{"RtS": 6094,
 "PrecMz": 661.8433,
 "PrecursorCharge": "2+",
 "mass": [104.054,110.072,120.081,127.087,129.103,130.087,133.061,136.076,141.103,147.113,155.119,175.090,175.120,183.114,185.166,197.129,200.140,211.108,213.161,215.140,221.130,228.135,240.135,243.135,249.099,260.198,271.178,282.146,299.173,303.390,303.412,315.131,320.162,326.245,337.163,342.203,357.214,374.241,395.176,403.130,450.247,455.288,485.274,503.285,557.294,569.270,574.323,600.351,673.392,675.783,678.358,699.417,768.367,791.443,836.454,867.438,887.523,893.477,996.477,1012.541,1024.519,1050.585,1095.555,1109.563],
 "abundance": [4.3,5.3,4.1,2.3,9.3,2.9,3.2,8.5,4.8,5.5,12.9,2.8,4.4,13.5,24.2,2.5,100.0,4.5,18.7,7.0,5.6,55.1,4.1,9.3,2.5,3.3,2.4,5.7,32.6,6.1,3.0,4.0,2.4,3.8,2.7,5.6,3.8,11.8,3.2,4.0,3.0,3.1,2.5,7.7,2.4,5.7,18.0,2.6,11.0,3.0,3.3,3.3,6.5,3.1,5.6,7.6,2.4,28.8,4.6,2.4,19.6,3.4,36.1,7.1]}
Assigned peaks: immonium M 104.054; y1-18 129.103; y1-17 130.087; immonium Y 136.076; y1 147.113; a2 200.140; b2-17 211.108; b2 228.135; y2 260.198; a3 271.178; b3-17 282.146; b3 299.173; int(AEN) 315.131; int(GYV) 320.162; y3-17 357.214; y3 374.241; y4-18 485.274; y4 503.285; y5-17 557.294; y5 574.323; y6 673.392; y7 836.454; y8 893.477; y9 1024.519; y10 1095.555
Proposed sequence: NIAMGYVAENLK, 0.99
Error: +1.5 ppm | Intensity explained: 64% | Bonds covered: 10 of 11 | Source protein: Aminomethyltransferase (Gcst, Q5BII9) | Organism: Drosophila melanogaster | Measured neutral mass: 1321.672 Da | Residues whose order the peaks leave open: N1-I2

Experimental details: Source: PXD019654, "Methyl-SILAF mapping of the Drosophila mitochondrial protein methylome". Source species: Drosophila melanogaster. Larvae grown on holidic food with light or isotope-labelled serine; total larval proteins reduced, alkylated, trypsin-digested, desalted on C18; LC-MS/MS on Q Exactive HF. Proteins were digested with trypsin. MS/MS fragmentation: HCD.